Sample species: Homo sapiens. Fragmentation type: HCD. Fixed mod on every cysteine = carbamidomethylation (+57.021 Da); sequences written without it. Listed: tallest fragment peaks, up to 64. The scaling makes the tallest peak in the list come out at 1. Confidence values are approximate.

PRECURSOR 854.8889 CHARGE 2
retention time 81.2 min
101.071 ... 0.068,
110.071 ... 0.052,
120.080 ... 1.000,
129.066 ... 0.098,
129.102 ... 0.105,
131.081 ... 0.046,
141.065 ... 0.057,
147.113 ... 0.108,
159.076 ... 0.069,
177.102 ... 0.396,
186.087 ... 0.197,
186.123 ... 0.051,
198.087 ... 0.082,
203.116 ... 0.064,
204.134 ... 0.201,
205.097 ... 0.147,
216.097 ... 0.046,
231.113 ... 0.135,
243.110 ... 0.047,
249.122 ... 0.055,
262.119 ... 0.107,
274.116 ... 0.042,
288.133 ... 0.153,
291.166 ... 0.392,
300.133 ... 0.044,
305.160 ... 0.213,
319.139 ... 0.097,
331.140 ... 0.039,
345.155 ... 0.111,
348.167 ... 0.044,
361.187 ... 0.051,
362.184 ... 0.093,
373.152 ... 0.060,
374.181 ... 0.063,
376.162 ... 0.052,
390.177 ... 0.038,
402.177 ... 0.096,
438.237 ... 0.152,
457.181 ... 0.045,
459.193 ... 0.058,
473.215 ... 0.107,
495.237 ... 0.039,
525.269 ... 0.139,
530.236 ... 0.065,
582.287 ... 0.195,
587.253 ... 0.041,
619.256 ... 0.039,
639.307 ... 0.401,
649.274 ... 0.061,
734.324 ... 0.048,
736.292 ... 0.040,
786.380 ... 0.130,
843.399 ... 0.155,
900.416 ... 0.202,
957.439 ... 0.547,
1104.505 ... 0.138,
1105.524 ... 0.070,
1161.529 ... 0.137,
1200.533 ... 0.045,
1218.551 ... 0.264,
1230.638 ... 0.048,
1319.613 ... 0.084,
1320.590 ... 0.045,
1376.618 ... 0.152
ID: GAGFGTGGFGGGFGGSFSGK [firm, 99%]
Modifications: none
Precursor error: -0.5 ppm
Intensity explained: 78%
Bonds covered: 18 of 19
Stretches of unproven order: G1-A2
Annotated peaks: y(1) (147.11), y(2) (204.13), y(3) (291.17), y(4) (438.24), y(5) (525.27), y(6) (582.29), y(7) (639.31), y(8) (786.38), y(9) (843.40), y(10) (900.42), y(11) (957.44), y(12) (1104.51), y(13) (1161.53), y(14) (1218.55), y(15) (1319.61), y(16) (1376.62), b(2) (129.07), b(3) (186.09), b(5) (390.18), y(1)-H2O (129.10), y(2)-H2O (186.12), y(14)-H2O (1200.53), b(6)-H2O (473.22), b(7)-H2O (530.24), b(8)-H2O (587.25), b(9)-H2O (734.32), a(2) (101.07), a(5) (362.18), internal GT-CO (131.08), internal GT-H2O (141.07), internal GT (159.08), internal GF-CO (177.10), internal GTG-H2O (198.09), internal GF (205.10), internal GTG (216.10), internal GFG (262.12), internal GGFG (319.14), immonium F (120.08)